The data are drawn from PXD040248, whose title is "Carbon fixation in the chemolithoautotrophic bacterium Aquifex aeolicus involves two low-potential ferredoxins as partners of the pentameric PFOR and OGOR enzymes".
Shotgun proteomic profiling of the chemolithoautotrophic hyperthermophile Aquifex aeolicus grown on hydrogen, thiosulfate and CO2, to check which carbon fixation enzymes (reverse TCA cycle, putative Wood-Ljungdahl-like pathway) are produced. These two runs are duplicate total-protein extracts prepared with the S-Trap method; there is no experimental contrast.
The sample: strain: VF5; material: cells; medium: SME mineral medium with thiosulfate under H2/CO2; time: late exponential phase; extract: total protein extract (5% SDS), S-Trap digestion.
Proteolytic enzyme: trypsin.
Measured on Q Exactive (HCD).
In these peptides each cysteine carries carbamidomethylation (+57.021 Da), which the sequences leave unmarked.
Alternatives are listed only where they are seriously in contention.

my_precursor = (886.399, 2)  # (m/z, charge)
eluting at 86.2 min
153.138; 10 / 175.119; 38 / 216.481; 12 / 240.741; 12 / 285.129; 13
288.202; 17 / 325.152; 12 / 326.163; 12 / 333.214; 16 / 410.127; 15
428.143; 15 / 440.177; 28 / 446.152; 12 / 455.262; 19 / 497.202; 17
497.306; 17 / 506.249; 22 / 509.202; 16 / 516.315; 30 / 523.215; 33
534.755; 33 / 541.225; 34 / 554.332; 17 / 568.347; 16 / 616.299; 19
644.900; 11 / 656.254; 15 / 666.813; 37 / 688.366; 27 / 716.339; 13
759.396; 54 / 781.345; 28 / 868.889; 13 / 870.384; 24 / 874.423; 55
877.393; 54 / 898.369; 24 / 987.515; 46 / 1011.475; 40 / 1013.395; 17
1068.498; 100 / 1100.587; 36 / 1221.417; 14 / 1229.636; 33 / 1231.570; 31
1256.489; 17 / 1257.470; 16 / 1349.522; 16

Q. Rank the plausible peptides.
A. [Gln->pyro-Glu]-QVNDTYGHDAGDEVLR, probability 99%

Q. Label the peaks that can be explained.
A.
175.12 y1+
288.20 y2+
516.32 y4+
688.37 y6+
759.40 y7+
874.42 y8+
1011.48 y9+
506.25 y9++
1068.50 y10+
534.76 y10++
1231.57 y11+
616.30 y11++
666.81 y12++
781.35 y14++
325.15 b3+
440.18 b4+
541.23 b5+
898.37 b8+
1013.40 b9+
1256.49 b12+
523.22 b5-H2O+
877.39 parent-H2O++

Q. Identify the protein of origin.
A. GGDEF domain-containing protein (aq_563, O66835), residues 489 to 504.